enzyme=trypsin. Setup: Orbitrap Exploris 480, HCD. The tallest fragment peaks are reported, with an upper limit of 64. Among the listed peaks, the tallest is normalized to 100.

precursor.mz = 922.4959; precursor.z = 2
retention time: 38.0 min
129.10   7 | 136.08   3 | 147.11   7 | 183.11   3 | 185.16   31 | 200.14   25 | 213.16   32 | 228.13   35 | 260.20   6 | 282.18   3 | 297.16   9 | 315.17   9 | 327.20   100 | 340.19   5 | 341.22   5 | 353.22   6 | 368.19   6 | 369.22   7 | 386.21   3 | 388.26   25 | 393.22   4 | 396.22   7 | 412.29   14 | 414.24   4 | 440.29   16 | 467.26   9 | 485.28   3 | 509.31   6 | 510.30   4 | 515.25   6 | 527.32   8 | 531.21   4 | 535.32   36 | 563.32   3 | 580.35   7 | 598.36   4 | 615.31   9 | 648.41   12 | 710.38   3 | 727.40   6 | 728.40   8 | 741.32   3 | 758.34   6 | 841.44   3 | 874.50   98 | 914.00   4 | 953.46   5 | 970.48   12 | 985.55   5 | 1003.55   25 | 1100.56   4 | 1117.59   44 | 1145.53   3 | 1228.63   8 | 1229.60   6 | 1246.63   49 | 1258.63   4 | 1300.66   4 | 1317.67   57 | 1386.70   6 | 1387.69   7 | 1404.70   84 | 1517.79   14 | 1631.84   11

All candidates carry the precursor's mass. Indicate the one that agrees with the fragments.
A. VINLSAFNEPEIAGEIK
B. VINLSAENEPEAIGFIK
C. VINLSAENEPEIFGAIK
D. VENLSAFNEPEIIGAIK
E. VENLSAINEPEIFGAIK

C fits best. Looking at matched b and y ions, we get 12 for A, 19 for B, 21 for C, 4 for D and 11 for E.

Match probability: 99%
Assigned peaks: 129.10 y1-H2O, 147.11 y1, 185.16 a2, 200.14 internal IN-CO, 213.16 b2, 228.13 internal IN, 260.20 y2, 297.16 internal NLS-H2O, 315.17 internal NLS, 327.20 b3, 340.19 internal PEI, 341.22 internal INL, 388.26 y4, 412.29 a4, 440.29 b4, 509.31 b5-H2O, 510.30 b5-NH3, 527.32 b5, 535.32 y5, 580.35 b6-H2O, 598.36 b6, 615.31 y11-NH3 2+, 648.41 y6, 710.38 b7-NH3, 727.40 b7, 841.44 b8, 874.50 y8, 953.46 b9-NH3, 970.48 b9, 985.55 y9-H2O, 1003.55 y9, 1100.56 y10-NH3, 1117.59 y10, 1228.63 y11-H2O, 1229.60 y11-NH3, 1246.63 y11, 1300.66 y12-NH3, 1317.67 y12, 1386.70 y13-H2O, 1387.69 y13-NH3, 1404.70 y13, 1517.79 y14, 1631.84 y15